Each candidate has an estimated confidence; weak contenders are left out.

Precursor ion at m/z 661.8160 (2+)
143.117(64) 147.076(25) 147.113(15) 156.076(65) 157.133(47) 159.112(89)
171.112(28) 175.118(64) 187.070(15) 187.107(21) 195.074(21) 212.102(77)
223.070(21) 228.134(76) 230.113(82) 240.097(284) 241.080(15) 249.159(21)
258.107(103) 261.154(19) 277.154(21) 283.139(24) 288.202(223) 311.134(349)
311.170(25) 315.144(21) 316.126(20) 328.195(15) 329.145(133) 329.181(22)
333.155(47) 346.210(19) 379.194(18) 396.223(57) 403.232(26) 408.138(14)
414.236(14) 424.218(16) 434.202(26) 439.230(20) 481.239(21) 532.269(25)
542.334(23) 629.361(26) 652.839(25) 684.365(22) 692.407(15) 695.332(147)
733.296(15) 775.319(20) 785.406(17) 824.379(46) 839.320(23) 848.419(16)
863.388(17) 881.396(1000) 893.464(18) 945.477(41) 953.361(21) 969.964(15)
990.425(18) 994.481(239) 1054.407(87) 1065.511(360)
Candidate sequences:
1. EQAIGEYEDLR: high
PTMs: none; Error: +1.8 ppm; Bond coverage: 9 of 10; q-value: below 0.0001; Protein: Shootin-1 (SHTN1, A0MZ66); Protein positions: 18-28; Taxon: Homo sapiens; Residues whose order the peaks leave open: E1-Q2
Fragment annotation: 881.396 [y(7)] | 1065.511 [y(9)] | 311.134 [b(3)-H2O] | 240.097 [b(2)-H2O] | 994.481 [y(8)] | 288.202 [y(2)] | 695.332 [y(5)] | 329.145 [b(3)] | 258.107 [b(2)] | 230.113 [a(2)] | 143.117 [int IG-CO] | 175.118 [y(1)] | 824.379 [y(6)] | 171.112 [int IG] | 403.232 [y(3)] | 532.269 [y(4)] | 481.239 [b(5)-H2O] | 863.388 [y(7)-H2O] | 424.218 [b(4)-H2O] | 187.070 [int GE] | 241.080 [b(2)-NH3] | 408.138 [int YED]

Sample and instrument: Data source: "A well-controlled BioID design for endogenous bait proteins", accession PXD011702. Sampled organism(s): Homo sapiens. The study develops a BioID proximity-labelling design for endogenous p53 in which a T2A-BirA* module is knocked into the TP53 locus and a base editor converts T2A cleavage into a p53-BirA* fusion, giving isogenic control and bait populations. Endogenous-design samples are compared with forced overexpression of p53-BirA* and parental controls by label-free quantification after doxorubicin treatment, in biological triplicate. Recorded for this sample: strain: HCT116; material: cells; treatment: doxorubicin and biotin; dose: doxorubicin 1 µM; biotin 50 µM; time: 24 h; medium: McCoy's 5A with dialyzed FBS; extract: streptavidin enrichment of biotinylated proteins. Protein cleavage by trypsin. Run on Q Exactive. The software merged each recognised isotope cluster into one peak at charge 1.